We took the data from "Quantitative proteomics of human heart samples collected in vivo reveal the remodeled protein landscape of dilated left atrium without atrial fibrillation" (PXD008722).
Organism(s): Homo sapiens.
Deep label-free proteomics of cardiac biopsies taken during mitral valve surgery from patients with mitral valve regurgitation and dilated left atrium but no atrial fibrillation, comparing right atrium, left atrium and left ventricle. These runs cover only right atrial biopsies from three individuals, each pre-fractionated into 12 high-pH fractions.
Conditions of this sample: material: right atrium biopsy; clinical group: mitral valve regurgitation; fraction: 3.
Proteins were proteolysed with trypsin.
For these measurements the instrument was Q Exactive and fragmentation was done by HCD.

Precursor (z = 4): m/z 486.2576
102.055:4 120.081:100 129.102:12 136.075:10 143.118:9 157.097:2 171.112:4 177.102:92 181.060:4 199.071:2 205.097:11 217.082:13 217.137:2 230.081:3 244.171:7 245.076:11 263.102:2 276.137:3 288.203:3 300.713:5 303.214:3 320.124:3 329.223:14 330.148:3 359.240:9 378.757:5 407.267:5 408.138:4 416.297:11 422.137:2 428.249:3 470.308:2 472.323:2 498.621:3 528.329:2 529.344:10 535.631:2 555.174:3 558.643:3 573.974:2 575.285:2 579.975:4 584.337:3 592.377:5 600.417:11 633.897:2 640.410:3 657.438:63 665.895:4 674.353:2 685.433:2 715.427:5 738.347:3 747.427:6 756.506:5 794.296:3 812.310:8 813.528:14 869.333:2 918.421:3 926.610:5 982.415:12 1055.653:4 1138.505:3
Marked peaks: 303.214 -> y(2) +RK | 416.297 -> y(3) +L | 244.171 -> y(4)++ +A | 600.417 -> y(5) +I | 300.713 -> y(5)++ | 657.438 -> y(6) +G | 329.223 -> y(6)++ | 756.506 -> y(7) +V | 378.757 -> y(7)++ | 813.528 -> y(8) +G | 407.267 -> y(8)++ | 926.610 -> y(9) +L | 1055.653 -> y(10) +E | 528.329 -> y(10)++ | 592.377 -> y(11)++ +K | 665.895 -> y(12)++ +M(+15.99) | 747.427 -> y(13)++ +Y | 498.621 -> y(13)+++ | 579.975 -> y(15)+++ +DE | 205.097 -> b(2) +GF | 320.124 -> b(3) +D | 129.102 -> y(1)-H2O | 470.308 -> y(4)-NH3 | 640.410 -> y(6)-NH3 | 633.897 -> y(12)-CH4SO++ | 715.427 -> y(13)-CH4SO++ | 177.102 -> a(2) | 143.118 -> internal LG-CO | 157.097 -> internal GV | 171.112 -> internal LG | 217.082 -> internal DE-CO | 245.076 -> internal DE | 263.102 -> internal FD | 276.137 -> internal M(+15.99)K | 408.138 -> internal DEY | 428.249 -> internal KELG | 555.174 -> internal DEYM(+15.99) | 102.055 -> immonium E | 120.081 -> immonium F | 136.075 -> immonium Y
Proposed sequence: GFDEYM(+15.99)KELGVGIALRK
Confidence: very strong
PTMs: oxidation on M6; Theoretical neutral mass: 1941.0030 Da; Matched intensity: 84%; Protein's organism: Homo sapiens; Precursor neutral mass: 1941.001 Da; Stretches of unproven order: G1-F2, R16-K17